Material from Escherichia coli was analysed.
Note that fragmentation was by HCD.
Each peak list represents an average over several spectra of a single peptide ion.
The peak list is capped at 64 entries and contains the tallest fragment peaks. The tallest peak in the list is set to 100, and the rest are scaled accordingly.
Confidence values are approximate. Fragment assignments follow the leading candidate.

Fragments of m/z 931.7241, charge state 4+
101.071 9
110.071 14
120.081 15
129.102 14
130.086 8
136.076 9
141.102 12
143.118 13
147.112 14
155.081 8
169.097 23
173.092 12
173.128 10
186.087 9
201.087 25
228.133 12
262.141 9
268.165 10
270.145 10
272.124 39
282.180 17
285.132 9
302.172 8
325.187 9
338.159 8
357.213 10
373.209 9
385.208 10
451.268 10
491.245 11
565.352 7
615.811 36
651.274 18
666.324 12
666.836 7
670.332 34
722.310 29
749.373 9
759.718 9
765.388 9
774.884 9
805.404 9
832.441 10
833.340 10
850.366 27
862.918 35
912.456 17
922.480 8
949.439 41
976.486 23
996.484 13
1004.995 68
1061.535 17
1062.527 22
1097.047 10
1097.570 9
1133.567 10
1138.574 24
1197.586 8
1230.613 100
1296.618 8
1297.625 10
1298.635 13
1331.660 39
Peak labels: 147.112 y_1 +K | 262.141 y_2 +D | 491.245 y_4 +TQ | 651.274 y_5 +C(cam) | 722.310 y_6 +A | 850.366 y_7 +Q | 949.439 y_8 +V | 1062.527 y_9 +I | 1133.567 y_10 +A | 1230.613 y_11 +P | 615.811 y_11++ | 1331.660 y_12 +T | 201.087 b_2 +AE | 272.124 b_3 +A | 385.208 b_4 +L | 805.404 b_15++ | 862.918 b_16++ +D | 912.456 b_17++ +V | 976.486 b_18++ +Q | 1004.995 b_19++ +G | 670.332 b_19+++ | 1061.535 b_20++ +I | 1097.047 b_21++ +A | 765.388 b_22+++ +T | 129.102 y_1-H2O | 130.086 y_1-NH3 | 833.340 y_7-NH3 | 996.484 b_19-NH3++ | 1138.574 b_22-H2O++ | 173.092 a_2 | 357.213 a_4 | 141.102 internal PA-CO | 169.097 internal PA | 186.087 internal QG | 228.133 internal LN | 270.145 internal TPA | 282.180 internal PAI | 302.172 internal TVT | 373.209 internal ATVT | 101.071 imm(Q)
Proposed sequence: AEALNN(deam)KDKPEDAVLDVQGIATVTPAIVQAC(cam)TQDK (prob. 50%); or AEALN(deam)NKDKPEDAVLDVQGIATVTPAIVQAC(cam)TQDK (prob. 50%)
The doubt is over which residue is modified.
From protein: Acid stress chaperone HdeA (hdeA, P0AES9) | Protein's organism: Escherichia coli